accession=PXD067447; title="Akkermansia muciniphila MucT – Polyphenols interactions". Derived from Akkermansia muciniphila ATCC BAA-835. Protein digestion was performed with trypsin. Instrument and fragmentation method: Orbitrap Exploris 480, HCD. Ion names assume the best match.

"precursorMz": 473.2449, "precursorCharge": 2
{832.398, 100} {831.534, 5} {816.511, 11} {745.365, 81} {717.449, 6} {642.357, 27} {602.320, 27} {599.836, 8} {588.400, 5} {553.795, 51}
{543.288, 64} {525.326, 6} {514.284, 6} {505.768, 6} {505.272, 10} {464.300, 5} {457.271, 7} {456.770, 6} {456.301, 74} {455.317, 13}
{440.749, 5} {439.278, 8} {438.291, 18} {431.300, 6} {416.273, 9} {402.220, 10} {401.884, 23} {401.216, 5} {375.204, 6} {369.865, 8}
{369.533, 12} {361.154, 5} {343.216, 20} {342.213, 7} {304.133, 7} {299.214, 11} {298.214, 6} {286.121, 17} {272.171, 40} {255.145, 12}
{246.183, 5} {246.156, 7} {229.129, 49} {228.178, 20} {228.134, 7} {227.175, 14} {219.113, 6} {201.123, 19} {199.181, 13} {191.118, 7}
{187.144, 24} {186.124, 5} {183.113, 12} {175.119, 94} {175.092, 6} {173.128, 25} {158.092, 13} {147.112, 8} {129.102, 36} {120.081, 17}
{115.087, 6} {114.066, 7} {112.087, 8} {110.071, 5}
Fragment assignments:
  175.12 y1
  272.17 y2
  401.22 y3
  543.29 y5
  642.36 y6
  745.37 y7
  832.40 y8
  201.12 b2
  304.13 b3
  158.09 y1-NH3
  255.15 y2-NH3
  183.11 b2-H2O
  286.12 b3-H2O
  173.13 a2
  361.15 int SCVA
  112.09 Imm-R-NH3
Proposed peptides:
* ISCVAAEPR	99%
Modifications: none
Theoretical neutral mass: 944.4750 Da
Share of listed intensity explained: 45%
Backbone bonds with an ion: 7 of 8
Taxon: Akkermansia muciniphila
Measured neutral mass: 944.475 Da
Order not fixed by the main ion series: none